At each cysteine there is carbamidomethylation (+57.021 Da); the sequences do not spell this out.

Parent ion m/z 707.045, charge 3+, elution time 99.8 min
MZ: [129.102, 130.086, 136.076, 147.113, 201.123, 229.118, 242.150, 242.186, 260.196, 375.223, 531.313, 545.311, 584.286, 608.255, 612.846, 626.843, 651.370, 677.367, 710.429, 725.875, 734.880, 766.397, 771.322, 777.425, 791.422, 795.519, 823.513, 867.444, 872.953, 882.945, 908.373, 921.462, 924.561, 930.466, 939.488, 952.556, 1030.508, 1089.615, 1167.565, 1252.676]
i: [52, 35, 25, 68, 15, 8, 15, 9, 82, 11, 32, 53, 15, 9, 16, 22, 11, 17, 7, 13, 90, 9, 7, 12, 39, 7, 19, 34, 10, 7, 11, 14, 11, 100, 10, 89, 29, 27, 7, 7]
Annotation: 147.113: y1 +K, 260.196: y2 +I, 375.223: y3 +D, 651.370: y5 +LY, 766.397: y6 +D, 867.444: y7 +T, 1030.508: y8 +Y, 1167.565: y9 +H, 584.286: y9²⁺, 882.945: y14²⁺, 939.488: y15²⁺ +L, 242.150: b3 +AGL, 710.429: b7, 823.513: b8 +L, 952.556: b9 +E, 1089.615: b10 +H, 545.311: b10²⁺, 1252.676: b11 +Y, 626.843: b11²⁺, 677.367: b12²⁺ +T, 734.880: b13²⁺ +D, 791.422: b14²⁺ +L, 872.953: b15²⁺ +Y, 930.466: b16²⁺ +D, 129.102: y1-H2O, 130.086: y1-NH3, 242.186: y2-H2O, 725.875: b13-H2O²⁺, 921.462: b16-H2O²⁺, 795.519: a8, 924.561: a9, 201.123: internal DL-CO, 229.118: internal DL, 136.076: imm(Y)
Assignment: AGLLQRALEHYTDLYDIK
Probability: 0.99
Close rivals: nothing close
Modified residues: none | Formula: C96H151N25O29 | Cleavages seen: 13 of 17 | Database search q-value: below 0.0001 | From protein: Clathrin heavy chain (LOC113493842, A0A7E5VH70) | Taxon: Trichoplusia ni | Neutral mass: 2118.113 Da | Residues whose order the peaks leave open: A1-L3, Q5-A7

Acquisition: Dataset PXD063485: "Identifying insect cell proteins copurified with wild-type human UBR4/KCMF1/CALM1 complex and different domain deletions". Material from Trichoplusia ni was analysed. Sample conditions: strain: High Five cells; material: purified recombinant human UBR4/KCMF1/CALM1 complex with copurified insect proteins; extract: HisTrap affinity and size-exclusion purification. The proteins had been digested by trypsin. Peptides were fragmented with HCD and the spectra were recorded on Orbitrap Exploris 480.